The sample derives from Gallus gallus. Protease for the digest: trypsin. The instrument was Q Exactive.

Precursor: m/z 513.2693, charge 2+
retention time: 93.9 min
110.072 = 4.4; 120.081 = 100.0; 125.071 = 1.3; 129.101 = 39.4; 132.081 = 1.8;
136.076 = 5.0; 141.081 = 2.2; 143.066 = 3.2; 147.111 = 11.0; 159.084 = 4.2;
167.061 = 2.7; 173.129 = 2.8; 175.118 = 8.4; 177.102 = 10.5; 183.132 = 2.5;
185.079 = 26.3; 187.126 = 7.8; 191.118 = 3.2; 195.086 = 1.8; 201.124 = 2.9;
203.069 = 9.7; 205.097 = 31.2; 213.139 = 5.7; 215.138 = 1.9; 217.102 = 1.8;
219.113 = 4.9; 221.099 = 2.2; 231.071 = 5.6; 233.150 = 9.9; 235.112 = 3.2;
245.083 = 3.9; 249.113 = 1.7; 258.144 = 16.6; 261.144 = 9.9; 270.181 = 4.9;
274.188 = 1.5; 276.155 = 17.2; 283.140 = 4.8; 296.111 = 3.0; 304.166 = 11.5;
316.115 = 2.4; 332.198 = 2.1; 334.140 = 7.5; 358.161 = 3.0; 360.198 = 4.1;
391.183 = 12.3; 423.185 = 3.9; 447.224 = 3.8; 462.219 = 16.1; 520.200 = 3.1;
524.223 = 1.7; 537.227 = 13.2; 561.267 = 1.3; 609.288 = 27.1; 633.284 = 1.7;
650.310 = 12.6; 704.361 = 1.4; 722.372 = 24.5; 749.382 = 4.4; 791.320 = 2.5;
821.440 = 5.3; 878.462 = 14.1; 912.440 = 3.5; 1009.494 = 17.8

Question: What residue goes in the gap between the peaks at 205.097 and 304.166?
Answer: Gap of 99.069 observed, consistent with residue mass 99.068 for valine (V).

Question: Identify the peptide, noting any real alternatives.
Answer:
1. FGVLFADEK (prob. 0.99)

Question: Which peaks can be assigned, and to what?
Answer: F immonium at 120.081, y1-H2O+ at 129.101, y1+ at 147.111, a2+ at 177.102, internal-FA-CO at 191.118, b2+ at 205.097, internal-FA at 219.113, y2-H2O+ at 258.144, internal-GVL at 270.181, y2+ at 276.155, b3+ at 304.166, internal-ADE at 316.115, internal-LFA at 332.198, internal-FAD at 334.140, y3+ at 391.183, internal-LFAD at 447.224, y4+ at 462.219, y5+ at 609.288, y6-H2O+ at 704.361, y6+ at 722.372, y7+ at 821.440, y8+ at 878.462